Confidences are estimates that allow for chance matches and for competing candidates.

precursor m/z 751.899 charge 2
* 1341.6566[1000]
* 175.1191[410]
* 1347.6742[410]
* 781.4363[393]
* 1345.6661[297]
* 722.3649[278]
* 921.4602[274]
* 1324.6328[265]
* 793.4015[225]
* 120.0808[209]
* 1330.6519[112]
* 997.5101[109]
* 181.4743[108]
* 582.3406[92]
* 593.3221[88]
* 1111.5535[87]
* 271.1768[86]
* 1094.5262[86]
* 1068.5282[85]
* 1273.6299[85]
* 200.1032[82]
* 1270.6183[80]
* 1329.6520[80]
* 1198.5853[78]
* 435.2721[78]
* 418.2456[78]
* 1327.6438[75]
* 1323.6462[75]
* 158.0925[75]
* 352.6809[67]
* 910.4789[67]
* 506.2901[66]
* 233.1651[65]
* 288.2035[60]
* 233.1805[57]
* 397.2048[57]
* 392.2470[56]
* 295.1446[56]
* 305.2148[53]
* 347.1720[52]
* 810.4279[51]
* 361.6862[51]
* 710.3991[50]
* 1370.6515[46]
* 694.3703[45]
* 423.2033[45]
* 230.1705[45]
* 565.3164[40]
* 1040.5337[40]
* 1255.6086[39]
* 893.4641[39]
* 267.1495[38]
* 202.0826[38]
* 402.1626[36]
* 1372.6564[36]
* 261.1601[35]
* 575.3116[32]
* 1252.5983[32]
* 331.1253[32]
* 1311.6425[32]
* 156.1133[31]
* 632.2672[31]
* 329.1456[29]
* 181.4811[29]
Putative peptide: (tmtpro)-SNSEAQFFLR 99%
Intensity explained: 53% | Protein match: Contactin-associated protein 1 (Cntnap1, O54991) | Location: 766-775 | Neutral mass: 1501.783 Da
Annotated peaks: 120.0808 [imm(F)], 158.0925 [y1-17], 175.1191 [y1], 200.1032 [internal-AQ], 202.0826 [internal-NS], 233.1651 [internal-FL-28], 261.1601 [internal-FL], 267.1495 [internal-FF-28], 271.1768 [y2-17], 288.2035 [y2], 295.1446 [internal-FF], 305.2148 [cleaved tag], 329.1456 [internal-EAQ], 331.1253 [internal-NSE], 347.1720 [internal-AQF], 392.2470 [b1], 402.1626 [internal-NSEA], 418.2456 [y3-17], 423.2033 [internal-QFF], 435.2721 [y3], 506.2901 [b2], 575.3116 [b3-18], 582.3406 [y4], 593.3221 [b3], 694.3703 [a4], 710.3991 [y5], 722.3649 [b4], 781.4363 [y6], 793.4015 [b5], 893.4641 [a6], 910.4789 [y7], 921.4602 [b6], 997.5101 [y8], 1040.5337 [a7], 1068.5282 [b7], 1094.5262 [y9-17], 1111.5535 [y9]

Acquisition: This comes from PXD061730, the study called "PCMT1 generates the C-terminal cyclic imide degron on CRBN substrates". Species in the dataset: Homo sapiens and Mus musculus. Recorded for this sample: run type: fraction series; material: hippocampus; tmt channels: wild type and Crbn knockout mice (4 each); fraction: 10. Digest: trypsin. Peptides were fragmented with HCD and the spectra were recorded on Orbitrap Eclipse.